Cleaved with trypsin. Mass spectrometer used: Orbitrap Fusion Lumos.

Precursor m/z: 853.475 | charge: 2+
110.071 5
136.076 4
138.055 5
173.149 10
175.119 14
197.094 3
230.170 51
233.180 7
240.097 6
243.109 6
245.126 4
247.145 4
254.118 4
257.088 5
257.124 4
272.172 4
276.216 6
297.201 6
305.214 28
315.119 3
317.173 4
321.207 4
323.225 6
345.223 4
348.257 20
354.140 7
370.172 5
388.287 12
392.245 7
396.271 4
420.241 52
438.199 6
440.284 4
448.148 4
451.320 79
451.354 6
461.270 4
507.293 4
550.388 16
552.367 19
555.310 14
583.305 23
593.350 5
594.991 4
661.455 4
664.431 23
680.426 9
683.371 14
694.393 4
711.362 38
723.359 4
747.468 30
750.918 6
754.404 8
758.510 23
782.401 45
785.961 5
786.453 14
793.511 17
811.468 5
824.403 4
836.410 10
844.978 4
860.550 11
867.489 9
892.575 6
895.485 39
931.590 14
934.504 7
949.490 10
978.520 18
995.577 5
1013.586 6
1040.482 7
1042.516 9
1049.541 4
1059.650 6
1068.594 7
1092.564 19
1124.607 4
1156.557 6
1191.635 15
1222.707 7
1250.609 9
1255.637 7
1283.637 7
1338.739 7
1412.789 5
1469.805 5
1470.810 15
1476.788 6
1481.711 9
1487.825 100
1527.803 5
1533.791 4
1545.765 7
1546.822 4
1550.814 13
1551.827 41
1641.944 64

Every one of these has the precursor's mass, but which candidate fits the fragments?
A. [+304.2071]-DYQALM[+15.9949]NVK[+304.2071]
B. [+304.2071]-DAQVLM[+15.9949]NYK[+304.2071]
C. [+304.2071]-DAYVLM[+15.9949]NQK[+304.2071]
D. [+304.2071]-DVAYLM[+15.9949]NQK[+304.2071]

The answer is A. Ion matches (b and y): 12 for A, 5 for B, 3 for C and 3 for D.

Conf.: confident
Annotated peaks:
451.320 → y1
550.388 → y2
664.431 → y3
811.468 → y4
420.241 → b1
583.305 → b2
711.362 → b3
782.401 → b4
895.485 → b5
1042.516 → b6
1156.557 → b7
1255.637 → b8
747.468 → y4-CH4SO
860.550 → y5-CH4SO
931.590 → y6-CH4SO
1059.650 → y7-CH4SO
1222.707 → y8-CH4SO
978.520 → b6-CH4SO
1092.564 → b7-CH4SO
1191.635 → b8-CH4SO
392.245 → a1
555.310 → a2
683.371 → a3
754.404 → a4
867.489 → a5
136.076 → immonium Y
305.214 → tag ion